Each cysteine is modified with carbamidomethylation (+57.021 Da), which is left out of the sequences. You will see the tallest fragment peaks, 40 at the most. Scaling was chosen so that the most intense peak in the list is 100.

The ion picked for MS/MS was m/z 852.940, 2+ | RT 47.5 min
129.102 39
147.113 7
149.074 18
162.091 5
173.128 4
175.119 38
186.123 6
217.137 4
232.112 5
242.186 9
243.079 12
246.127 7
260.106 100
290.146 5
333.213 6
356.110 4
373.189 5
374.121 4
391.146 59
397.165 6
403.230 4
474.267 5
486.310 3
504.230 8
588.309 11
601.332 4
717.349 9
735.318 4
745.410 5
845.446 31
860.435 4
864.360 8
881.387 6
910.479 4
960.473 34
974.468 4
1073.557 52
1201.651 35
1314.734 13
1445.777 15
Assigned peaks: y1 (175.119) | y2 (290.146) | y3 (403.230) | y4 (474.267) | y5 (588.309) | y6 (717.349) | y7 (845.446) | y8 (960.473) | y9 (1073.557) | y10 (1201.651) | y10²⁺ (601.332) | y11 (1314.734) | y12 (1445.777) | b2 (260.106) | b3 (391.146) | b4 (504.230) | b6 (745.410) | b7 (860.435) | b2-NH3 (243.079) | b3-NH3 (374.121) | a2 (232.112) | int LK (242.186) | int QML (373.189) | int MLKL (486.310)
Candidates, best first:
#1 MQMLKLDKENALDR | 50%
#2 MQMLKLDKENAIDR | 50%

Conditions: This sample is of Homo sapiens origin. Sample conditions: clinical group: histologically normal; time: adult; material: rectum; extract: basic reversed-phase peptide fractionation; method: basic reversed-phase fractionation, LTQ Orbitrap Elite; fraction: 12. The digest was prepared with trypsin. Fragmentation used: HCD.